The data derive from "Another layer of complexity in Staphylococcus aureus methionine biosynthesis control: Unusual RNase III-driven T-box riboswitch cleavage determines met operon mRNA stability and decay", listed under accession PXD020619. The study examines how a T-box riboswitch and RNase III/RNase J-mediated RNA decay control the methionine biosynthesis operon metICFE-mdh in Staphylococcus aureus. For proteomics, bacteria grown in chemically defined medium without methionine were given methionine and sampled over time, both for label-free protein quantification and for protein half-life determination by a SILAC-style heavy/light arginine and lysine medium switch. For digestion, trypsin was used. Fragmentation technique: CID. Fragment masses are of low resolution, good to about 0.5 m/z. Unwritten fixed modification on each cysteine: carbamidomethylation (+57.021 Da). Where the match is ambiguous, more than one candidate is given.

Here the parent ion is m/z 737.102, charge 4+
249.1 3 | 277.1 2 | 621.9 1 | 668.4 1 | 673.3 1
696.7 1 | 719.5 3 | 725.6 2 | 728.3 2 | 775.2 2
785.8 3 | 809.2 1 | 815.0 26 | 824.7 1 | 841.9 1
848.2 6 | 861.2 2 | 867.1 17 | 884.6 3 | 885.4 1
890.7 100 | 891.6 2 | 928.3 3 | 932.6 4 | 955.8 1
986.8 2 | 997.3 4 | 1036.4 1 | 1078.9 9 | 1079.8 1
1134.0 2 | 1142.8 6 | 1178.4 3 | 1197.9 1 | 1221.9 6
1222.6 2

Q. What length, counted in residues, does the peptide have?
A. It has 25 residues.

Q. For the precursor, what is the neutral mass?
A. 2944.379 Da; that is (m/z − 1.00728) times 4.

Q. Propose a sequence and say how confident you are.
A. YLAGVSAQYESEVVYHNMEKELEEK - 0.99

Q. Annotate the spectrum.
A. 249.1 = a2; 277.1 = b2; 719.5 = y17^3; 785.8 = y19^3; 815.0 = y20^3; 867.1 = y22^3; 890.7 = y23^3 or b23^3; 932.6 = y15^2; 997.3 = y16^2; 1078.9 = y17^2; 1142.8 = y18^2; 1178.4 = y19^2; 1221.9 = y20^2

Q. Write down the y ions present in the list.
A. y15, y16, y17, y18, y19, y20 and y22.

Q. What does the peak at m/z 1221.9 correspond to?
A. The ion at m/z 1221.9 is y20^2, corresponding to the last 20 residues (SAQYESEVVYHNMEKELEEK), charge 2+.

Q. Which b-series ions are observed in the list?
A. b2.